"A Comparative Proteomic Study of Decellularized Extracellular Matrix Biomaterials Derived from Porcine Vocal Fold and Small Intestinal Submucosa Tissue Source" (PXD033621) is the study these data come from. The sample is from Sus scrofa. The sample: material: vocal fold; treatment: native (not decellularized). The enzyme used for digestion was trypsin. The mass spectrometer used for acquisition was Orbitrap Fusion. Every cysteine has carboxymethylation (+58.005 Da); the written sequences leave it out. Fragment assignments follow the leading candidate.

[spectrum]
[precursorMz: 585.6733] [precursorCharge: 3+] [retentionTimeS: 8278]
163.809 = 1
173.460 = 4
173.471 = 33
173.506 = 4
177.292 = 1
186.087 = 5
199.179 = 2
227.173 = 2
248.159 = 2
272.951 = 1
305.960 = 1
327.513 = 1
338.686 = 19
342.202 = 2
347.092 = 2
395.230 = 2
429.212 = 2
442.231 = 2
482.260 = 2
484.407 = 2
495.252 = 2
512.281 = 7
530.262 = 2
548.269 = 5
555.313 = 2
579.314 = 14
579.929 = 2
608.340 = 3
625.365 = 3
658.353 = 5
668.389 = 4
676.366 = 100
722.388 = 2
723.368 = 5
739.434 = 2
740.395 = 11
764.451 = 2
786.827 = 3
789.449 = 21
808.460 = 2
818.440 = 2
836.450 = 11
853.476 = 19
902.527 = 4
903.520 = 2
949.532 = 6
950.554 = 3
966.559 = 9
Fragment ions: 676.37 is y(6); 789.45 is y(7); 853.48 is b(8); 338.69 is y(6)^2; 579.31 is y(5); 836.45 is b(8)-NH3; 740.40 is b(7); 966.56 is b(9); 512.28 is b(5); 949.53 is b(9)-NH3; 658.35 is y(6)-H2O; 186.09 is b(2); 723.37 is b(7)-NH3; 902.53 is y(8); 608.34 is b(6)-NH3; 625.37 is b(6); 495.25 is b(5)-NH3; 722.39 is b(7)-H2O; 199.18 is int(LI-CO); 429.21 is int(PPSF); 530.26 is int(PPSFT); 482.26 is y(4); 395.23 is y(3); 227.17 is int(LI); 442.23 is int(NVLD); 248.16 is y(2); 342.20 is int(LDL)
Interpretation: ANINVLDLIIPPSFTK
Confidence in the match: high, 99%
Modifications: none | Monoisotopic mass: 1753.9978 Da | Mass error: +0.1 ppm | Backbone bonds with an ion: 11 of 15 | Protein match: Titin (A0A480SN35) | Observed mass: 1753.998 Da